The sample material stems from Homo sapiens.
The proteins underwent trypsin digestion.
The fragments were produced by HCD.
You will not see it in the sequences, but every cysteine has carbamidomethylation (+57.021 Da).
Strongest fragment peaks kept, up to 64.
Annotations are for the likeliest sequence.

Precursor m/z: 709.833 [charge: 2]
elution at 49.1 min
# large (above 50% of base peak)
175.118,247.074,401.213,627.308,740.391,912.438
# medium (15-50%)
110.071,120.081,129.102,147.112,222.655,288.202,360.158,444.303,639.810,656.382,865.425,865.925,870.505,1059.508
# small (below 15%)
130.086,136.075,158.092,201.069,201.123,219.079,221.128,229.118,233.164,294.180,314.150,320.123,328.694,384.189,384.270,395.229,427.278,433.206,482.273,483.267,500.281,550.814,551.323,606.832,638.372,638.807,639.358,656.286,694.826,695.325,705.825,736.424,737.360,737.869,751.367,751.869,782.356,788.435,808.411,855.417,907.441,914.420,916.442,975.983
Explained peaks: {"120.081": "imm. F", "158.092": "y1-NH3", "175.118": "y1", "201.123": "internal DL-CO", "219.079": "a2", "229.118": "internal DL", "247.074": "b2", "320.123": "internal FGD", "360.158": "b3", "384.189": "y3-NH3", "401.213": "y3", "433.206": "internal DLFG", "627.308": "y5", "740.391": "y6", "855.417": "y7", "912.438": "y8", "1059.508": "y9"}
Proposed sequence: MDLFGDLPEPER (confidence 99%)
Chemical formula: C62H95N15O21S | Theoretical neutral mass: 1417.6548 Da | Explained intensity: 50% | Bond coverage: 8 of 11